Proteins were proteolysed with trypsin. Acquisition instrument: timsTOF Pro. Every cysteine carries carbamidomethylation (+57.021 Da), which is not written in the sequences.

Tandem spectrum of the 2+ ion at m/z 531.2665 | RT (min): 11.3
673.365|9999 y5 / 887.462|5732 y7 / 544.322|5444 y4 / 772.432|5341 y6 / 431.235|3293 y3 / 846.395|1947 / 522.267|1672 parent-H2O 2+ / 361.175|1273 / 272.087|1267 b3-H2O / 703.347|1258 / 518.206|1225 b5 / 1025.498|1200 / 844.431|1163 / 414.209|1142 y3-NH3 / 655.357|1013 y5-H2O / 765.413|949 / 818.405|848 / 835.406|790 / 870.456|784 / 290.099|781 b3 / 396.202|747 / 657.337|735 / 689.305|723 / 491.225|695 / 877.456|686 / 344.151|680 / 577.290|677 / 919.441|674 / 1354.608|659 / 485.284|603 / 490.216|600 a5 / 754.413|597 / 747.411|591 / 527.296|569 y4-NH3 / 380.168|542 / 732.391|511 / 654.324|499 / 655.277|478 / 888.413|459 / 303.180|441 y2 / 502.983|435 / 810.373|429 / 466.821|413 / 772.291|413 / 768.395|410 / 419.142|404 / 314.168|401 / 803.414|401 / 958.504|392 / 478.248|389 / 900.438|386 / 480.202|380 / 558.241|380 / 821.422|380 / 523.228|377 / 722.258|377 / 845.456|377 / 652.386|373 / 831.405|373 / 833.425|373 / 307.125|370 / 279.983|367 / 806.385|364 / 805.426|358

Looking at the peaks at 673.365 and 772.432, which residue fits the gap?
The difference is 99.067, which corresponds to valine (V), residue mass 99.068.

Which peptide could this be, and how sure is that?
  SSDVEIQQR [firm]

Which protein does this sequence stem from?
AP-2 complex subunit alpha (EDS130_LOCUS23632, A0A814UBM7, Adineta ricciae), residues 571 to 579 (other genes whose proteins hold it: 16).

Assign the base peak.
The peak at m/z 673.365 is the ion y5, which here means the last 5 residues (EIQQR), charge 1+.

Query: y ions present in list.
y2, y3, y4, y5, y6 and y7.